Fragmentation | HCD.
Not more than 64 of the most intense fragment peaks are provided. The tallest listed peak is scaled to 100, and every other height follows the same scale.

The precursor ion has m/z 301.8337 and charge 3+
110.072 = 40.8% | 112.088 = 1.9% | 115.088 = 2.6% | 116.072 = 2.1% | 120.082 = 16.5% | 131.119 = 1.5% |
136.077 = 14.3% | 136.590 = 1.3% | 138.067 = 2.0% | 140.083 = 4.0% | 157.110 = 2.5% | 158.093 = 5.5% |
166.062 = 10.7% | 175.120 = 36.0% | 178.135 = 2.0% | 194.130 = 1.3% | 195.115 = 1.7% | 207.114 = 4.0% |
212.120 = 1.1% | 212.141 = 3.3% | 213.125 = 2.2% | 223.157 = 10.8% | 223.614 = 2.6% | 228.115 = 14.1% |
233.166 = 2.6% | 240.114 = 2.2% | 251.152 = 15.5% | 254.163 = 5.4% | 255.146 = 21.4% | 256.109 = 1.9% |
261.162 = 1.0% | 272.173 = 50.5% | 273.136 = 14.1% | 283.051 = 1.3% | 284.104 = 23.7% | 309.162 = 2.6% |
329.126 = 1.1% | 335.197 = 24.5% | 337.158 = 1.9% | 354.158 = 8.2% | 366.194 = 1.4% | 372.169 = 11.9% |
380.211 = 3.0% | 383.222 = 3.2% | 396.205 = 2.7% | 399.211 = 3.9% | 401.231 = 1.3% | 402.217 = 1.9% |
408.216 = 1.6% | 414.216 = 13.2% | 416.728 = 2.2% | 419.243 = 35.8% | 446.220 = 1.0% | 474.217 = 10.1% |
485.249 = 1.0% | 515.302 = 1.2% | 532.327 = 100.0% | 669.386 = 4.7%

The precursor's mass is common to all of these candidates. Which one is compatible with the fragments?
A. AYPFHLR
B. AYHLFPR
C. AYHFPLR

Option B, AYHLFPR. b and y ions with a match: 4 for A, 10 for B and 6 for C.

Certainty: very high, 99%
Peaks accounted for: 175.120 -> y1; 272.173 -> y2; 136.590 -> y2²⁺; 419.243 -> y3; 532.327 -> y4; 669.386 -> y5; 335.197 -> y5²⁺; 416.728 -> y6²⁺; 372.169 -> b3; 485.249 -> b4; 157.110 -> y1-H2O; 158.093 -> y1-NH3; 254.163 -> y2-H2O; 255.146 -> y2-NH3; 401.231 -> y3-H2O; 402.217 -> y3-NH3; 515.302 -> y4-NH3; 408.216 -> y6-NH3²⁺; 354.158 -> b3-H2O; 207.114 -> a2; 223.157 -> int HL-CO; 233.166 -> int LF-CO; 251.152 -> int HL; 261.162 -> int LF; 414.216 -> int YHL; 110.072 -> imm H; 112.088 -> imm R-NH3; 120.082 -> imm F; 136.077 -> imm Y